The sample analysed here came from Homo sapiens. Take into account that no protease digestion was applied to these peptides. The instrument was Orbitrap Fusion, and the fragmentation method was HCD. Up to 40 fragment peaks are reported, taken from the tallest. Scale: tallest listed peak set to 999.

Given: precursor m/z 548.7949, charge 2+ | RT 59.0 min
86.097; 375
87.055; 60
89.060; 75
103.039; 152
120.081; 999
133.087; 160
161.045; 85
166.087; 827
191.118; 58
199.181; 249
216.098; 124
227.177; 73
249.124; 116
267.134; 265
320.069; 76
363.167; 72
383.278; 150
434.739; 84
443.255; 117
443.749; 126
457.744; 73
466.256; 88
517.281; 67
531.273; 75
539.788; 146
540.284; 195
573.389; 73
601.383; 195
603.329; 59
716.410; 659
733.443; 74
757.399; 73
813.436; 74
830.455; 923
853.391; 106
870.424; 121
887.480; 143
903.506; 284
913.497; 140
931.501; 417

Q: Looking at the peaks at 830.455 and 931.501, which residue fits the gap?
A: Delta = 101.046; match: threonine (T) (residue mass 101.048).

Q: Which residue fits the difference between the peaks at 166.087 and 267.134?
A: The gap comes to 101.047. The residue that fits is threonine (T), residue mass 101.048.

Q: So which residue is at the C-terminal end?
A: F (phenylalanine).

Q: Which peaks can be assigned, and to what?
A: 166.09 y_1, 267.13 y_2, 227.18 b_2, 383.28 b_3, 601.38 b_5, 716.41 b_6, 830.46 b_7, 931.50 b_8, 466.26 b_8^2, 249.12 y_2-H2O, 363.17 y_3-H2O, 853.39 y_7-NH3, 913.50 b_8-H2O, 457.74 b_8-NH3^2, 199.18 a_2, 573.39 a_5, 903.51 a_8, 539.79 prec-H2O^2, 540.28 prec-NH3^2, 216.10 internal NT, 86.10 imm(L/I), 87.06 imm(N), 120.08 imm(F)

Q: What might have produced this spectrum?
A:
#1 LLRFADNTF | 0.99

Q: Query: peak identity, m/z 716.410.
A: Ion: b_6. m/z: 716.410. Corresponds to the first 6 residues (LLRFAD), charge 1+.

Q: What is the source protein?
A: Ras-related protein Rab-35 (RAB35, Q15286), residues 25 to 33.

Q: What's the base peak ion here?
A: m/z 120.081 is assigned as imm(F), that is, the immonium ion of phenylalanine.